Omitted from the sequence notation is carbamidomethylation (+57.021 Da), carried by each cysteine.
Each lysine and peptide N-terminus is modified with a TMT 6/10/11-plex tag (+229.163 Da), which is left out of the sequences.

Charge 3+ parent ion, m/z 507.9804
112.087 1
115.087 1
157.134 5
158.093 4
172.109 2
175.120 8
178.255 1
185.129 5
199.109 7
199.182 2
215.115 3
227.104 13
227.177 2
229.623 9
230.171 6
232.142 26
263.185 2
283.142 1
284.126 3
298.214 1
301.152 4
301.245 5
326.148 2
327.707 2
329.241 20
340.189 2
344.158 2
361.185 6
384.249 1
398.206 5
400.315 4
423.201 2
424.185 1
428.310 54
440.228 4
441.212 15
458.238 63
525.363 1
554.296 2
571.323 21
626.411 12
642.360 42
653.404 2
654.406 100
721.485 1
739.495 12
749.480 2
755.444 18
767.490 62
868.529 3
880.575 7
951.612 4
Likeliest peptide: VVPEILALPEGR
Conf.: 99%
Molecular formula: C67[13C]4H121N16[15N]O19
Theoretical neutral mass: 1520.9129 Da
Error: +4.2 ppm
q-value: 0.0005
Taxon: Desulfitobacterium hafniense
Identified fragments:
112.087 Imm-R-NH3
157.134 internal LA-CO
158.093 y1-NH3
175.120 y1
185.129 internal LA
199.109 internal PE-CO
199.182 internal IL-CO
215.115 y2-NH3
227.104 internal PE
227.177 internal IL
229.623 y4++
230.171 intact tag
232.142 y2
284.126 internal PEG
298.214 internal ILA
301.245 a1
329.241 b1
340.189 internal PEI
344.158 y3-NH3
361.185 y3
400.315 a2
428.310 b2
440.228 y4-H2O
441.212 y4-NH3
458.238 y4
525.363 b3
554.296 y5-NH3
571.323 y5
626.411 a4
642.360 y6
654.406 b4
739.495 a5
749.480 b5-H2O
755.444 y7
767.490 b5
868.529 y8
880.575 b6
951.612 b7

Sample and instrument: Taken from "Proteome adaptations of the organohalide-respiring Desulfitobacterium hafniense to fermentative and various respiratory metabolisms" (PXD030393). Source species: Desulfitobacterium hafniense DCB-2. Sample details: strain: DCB-2; material: cells; extract: OFF-Gel peptide fraction; fraction: 02. Digestion of the proteins employed trypsin. Acquisition: HCD on Orbitrap Fusion Lumos.